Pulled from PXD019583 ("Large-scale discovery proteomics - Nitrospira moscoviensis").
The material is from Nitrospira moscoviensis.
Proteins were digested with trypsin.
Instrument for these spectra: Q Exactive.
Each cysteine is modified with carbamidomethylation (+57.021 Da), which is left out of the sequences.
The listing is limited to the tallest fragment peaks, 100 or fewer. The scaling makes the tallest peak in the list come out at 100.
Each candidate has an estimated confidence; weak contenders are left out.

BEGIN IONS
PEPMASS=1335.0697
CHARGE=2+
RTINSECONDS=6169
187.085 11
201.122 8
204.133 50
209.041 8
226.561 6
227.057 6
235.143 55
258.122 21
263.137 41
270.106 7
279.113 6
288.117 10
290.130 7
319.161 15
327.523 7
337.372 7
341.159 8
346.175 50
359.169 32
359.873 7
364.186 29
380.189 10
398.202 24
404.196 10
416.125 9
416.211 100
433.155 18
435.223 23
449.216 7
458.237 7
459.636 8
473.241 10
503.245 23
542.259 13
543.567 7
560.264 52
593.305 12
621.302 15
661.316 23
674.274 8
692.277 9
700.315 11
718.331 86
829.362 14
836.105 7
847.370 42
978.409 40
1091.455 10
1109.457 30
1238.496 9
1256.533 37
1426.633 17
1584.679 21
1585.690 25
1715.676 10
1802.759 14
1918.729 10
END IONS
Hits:
- YVTAWMDSMGTGIFMMEGTGSPDGK (confident, 99%)
Formula: C115H173N27O38S4
Calculated monoisotopic mass: 2668.1318 Da
Cleavages seen: 18 of 24
From protein: DUF1579 domain-containing protein (NITMOv2_0449, A0A0K2G7H0)
Location: 120-144
Species: Nitrospira moscoviensis
Order not shown by the fragments: Y1-V2, M6-D7, S8-M9, G10-T11, G12-I13, G24-K25
Assignments: 201.122 [internal VT], 204.133 [y2+], 235.143 [a2+], 258.122 [internal AW], 263.137 [b2+], 270.106 [internal PDG], 279.113 [internal FM], 288.117 [internal EGT], 319.161 [y3+], 341.159 [internal TAW-H2O], 346.175 [b3-H2O+], 359.169 [internal TAW], 364.186 [b3+], 398.202 [y4-H2O+], 416.211 [y4+], 433.155 [internal WMD], 435.223 [b4+], 458.237 [internal VTAW], 503.245 [y5+], 542.259 [y6-H2O+], 560.264 [y6+], 593.305 [a5+], 621.302 [b5+], 661.316 [y7+], 700.315 [y8-H2O+], 718.331 [y8+], 829.362 [y9-H2O+], 847.370 [y9+], 978.409 [y10+], 1091.455 [y11-H2O+], 1109.457 [y11+], 1238.496 [y12-H2O+], 1256.533 [y12+], 1426.633 [y14+], 1584.679 [y16+], 1585.690 [y16+ isotope], 1802.759 [y18+]